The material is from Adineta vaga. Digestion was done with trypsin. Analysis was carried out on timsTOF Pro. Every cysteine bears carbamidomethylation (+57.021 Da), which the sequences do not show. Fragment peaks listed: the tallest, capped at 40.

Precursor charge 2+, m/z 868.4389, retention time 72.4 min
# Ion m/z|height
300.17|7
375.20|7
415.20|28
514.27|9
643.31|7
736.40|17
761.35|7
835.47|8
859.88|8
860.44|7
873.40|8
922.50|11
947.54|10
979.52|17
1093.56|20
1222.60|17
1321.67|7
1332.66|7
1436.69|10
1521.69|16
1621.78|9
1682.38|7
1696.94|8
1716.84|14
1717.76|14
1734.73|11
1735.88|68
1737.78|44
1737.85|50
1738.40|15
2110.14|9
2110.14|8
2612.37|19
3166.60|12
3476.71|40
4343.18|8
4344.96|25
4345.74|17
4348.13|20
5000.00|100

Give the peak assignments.
y3 +AER 375.20, y6 +TFI 736.40, y7 +V 835.47, y8 +S 922.50, y9 +G 979.52, y10 +N 1093.56, y11 +E 1222.60, y12 +V 1321.67, y13 +D 1436.69, b2 +IW 300.17, b3 +D 415.20, b4 +V 514.27, b5 +E 643.31

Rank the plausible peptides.
IWDVENGSVTFIAER
Reliability: 99%
Alternatives: none close

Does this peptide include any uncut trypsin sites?
Count: 0.

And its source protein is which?
Periodic tryptophan protein 1-like protein (XAT740_LOCUS3555, A0A813TQ65, Adineta ricciae), residues 379 to 393 (other genes whose proteins hold it: 1).